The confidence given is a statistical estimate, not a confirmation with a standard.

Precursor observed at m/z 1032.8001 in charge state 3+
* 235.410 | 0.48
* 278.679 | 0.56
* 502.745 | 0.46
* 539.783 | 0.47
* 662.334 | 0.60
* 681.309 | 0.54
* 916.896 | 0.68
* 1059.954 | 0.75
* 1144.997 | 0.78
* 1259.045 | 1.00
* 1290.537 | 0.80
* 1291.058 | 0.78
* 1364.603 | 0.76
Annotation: [(502.75, "y8++"), (681.31, "y11++"), (916.90, "y16++"), (1059.95, "y19++"), (1145.00, "y21++"), (1290.54, "y24++")]
Interpretation: AAVQFGSM[+15.9949]GLNGDAADVDIDENREEAETR
Confidence: weak, 60%

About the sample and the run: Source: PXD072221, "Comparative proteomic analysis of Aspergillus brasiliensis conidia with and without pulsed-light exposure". Source species: Aspergillus brasiliensis CBS 101740. Experimental condition: strain: CBS 101740; material: conidia; treatment: untreated control; dose: 0 J/cm2. The protein sample was treated with trypsin for digestion. The instrument in this experiment was Q Exactive HF.